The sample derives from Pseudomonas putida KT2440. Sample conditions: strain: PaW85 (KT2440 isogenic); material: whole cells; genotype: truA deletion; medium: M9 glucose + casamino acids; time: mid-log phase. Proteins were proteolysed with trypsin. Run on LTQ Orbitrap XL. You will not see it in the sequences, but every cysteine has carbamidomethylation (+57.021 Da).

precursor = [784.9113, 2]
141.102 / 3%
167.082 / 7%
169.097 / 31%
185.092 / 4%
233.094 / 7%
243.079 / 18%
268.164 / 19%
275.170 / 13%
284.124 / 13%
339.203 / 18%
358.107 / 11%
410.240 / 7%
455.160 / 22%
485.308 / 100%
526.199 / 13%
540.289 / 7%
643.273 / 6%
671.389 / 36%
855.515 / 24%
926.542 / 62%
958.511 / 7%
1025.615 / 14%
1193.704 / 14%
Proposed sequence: EMDPAVAAIWPLQK
Certainty: confident, 99%
Other contenders: n/a
Modified residues: none; Formula: C72H113N17O20S; Calculated mass: 1567.8069 Da; Intensity explained: 95%; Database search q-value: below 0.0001; Organism: Pseudomonas putida; Measured neutral mass: 1567.808 Da
Identified fragments:
141.102 / 3% <PA-CO internal>
167.082 / 7% <?>
169.097 / 31% <PA internal>
185.092 / 4% <?>
233.094 / 7% <a2>
243.079 / 18% <b2-H2O>
268.164 / 19% <PAV internal>
275.170 / 13% <y2>
284.124 / 13% <DPA internal>
339.203 / 18% <PLQ internal>
358.107 / 11% <b3-H2O>
410.240 / 7% <PAVAA internal>
455.160 / 22% <b4-H2O>
485.308 / 100% <y4>
526.199 / 13% <b5-H2O>
540.289 / 7% <?>
643.273 / 6% <b6>
671.389 / 36% <y5>
855.515 / 24% <y7>
926.542 / 62% <y8>
958.511 / 7% <?>
1025.615 / 14% <y9>
1193.704 / 14% <y11>